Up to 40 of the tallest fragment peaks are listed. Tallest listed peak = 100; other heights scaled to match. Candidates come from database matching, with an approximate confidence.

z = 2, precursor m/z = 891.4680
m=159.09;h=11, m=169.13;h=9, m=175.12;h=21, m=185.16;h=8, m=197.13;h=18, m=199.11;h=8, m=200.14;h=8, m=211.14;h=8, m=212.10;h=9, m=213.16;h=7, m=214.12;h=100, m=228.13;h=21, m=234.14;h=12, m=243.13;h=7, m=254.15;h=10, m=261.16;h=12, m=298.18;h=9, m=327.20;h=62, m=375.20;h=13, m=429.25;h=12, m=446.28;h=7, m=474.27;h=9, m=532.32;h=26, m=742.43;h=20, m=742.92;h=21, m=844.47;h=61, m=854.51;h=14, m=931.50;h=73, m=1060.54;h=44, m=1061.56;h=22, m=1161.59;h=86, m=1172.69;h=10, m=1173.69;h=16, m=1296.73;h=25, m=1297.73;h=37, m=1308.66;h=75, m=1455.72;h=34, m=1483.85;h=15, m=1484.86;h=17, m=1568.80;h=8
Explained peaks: 175.12 is y1, 532.32 is y4, 844.47 is y7, 931.50 is y8, 1060.54 is y9, 1161.59 is y10, 1308.66 is y11, 1455.72 is y12, 1568.80 is y13, 214.12 is b2, 327.20 is b3, 474.27 is b4, 446.28 is a4, 199.11 is internal PT, 200.14 is internal NL-CO, 212.10 is internal NP, 228.13 is internal NL, 261.16 is internal LF, 375.20 is internal NLF
Candidate peptides: {"VNLFFTESPTNPFLR": 0.99}
Calculated monoisotopic mass: 1780.9148 Da; Mass error: +3.7 ppm; Bonds covered: 9 of 14; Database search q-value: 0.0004; Residues the ladder does not order: V1-N2, P9-N11, P12-L14

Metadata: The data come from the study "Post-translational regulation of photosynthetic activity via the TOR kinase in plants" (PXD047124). Source species: Nicotiana benthamiana. The study asks how TOR kinase regulates the chloroplast ppGpp synthase RSH3. Proteomic runs in Nicotiana benthamiana leaves test proximity labelling of proteins by TurboID-LST8 against a TurboID-YFP control (with or without co-expressed RSH3-GFP, 30 min or 2 h biotin). They also map phosphosites on immunoprecipitated RSH3 N-terminal region-GFP after TOR inhibition with AZD-8055 or a mock control. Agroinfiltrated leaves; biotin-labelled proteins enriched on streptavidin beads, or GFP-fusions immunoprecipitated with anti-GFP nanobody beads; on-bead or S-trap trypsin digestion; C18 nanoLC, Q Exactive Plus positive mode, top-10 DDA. Sample details: material: leaf; treatment: biotin labelling; time: 30 min; extract: streptavidin enrichment of biotinylated proteins. Proteins were cut into peptides with trypsin. Fragmentation | HCD.